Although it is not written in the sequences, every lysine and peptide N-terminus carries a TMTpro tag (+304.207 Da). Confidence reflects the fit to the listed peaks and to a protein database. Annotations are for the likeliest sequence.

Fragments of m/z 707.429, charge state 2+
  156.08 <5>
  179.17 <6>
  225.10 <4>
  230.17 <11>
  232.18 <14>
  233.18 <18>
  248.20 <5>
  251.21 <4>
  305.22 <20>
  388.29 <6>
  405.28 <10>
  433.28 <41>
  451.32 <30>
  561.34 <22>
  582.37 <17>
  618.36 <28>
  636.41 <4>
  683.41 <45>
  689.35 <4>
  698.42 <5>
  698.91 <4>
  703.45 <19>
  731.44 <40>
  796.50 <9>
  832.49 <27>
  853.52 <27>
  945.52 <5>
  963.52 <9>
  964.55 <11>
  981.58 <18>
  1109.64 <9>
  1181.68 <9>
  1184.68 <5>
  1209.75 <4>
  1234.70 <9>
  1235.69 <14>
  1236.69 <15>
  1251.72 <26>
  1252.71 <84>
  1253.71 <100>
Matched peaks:
* 451.32 = y1 +K
* 582.37 = y2 +M
* 683.41 = y3 +T
* 796.50 = y4 +I
* 853.52 = y5 +G
* 981.58 = y6 +Q
* 433.28 = b1 +Q
* 561.34 = b2 +Q
* 618.36 = b3 +G
* 731.44 = b4 +I
* 832.49 = b5 +T
* 963.52 = b6 +M
* 964.55 = y6-NH3
* 945.52 = b6-H2O
* 405.28 = a1
* 703.45 = a4
* 698.42 = precursor-H2O²⁺
* 698.91 = precursor-NH3²⁺
* 305.22 = intact tag
Peptide: QQGITMK
Confidence: firm
Other candidates: -
Chemical formula: C49[13C]14H110N12[15N]4O17S; Monoisotopic mass: 1412.8307 Da; From protein: Laminin subunit alpha-1 (Lama1, P19137); Taxon: Mus musculus

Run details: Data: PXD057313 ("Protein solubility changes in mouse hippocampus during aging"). In terms of species, the sample is from Mus musculus. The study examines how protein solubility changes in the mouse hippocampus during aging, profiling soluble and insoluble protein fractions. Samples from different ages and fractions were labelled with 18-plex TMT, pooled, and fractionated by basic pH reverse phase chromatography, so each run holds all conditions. The sample: run type: fraction series; material: hippocampus; fraction: 6. For digestion, trypsin was used. The spectra come from Orbitrap Exploris 480, and fragmentation was by HCD.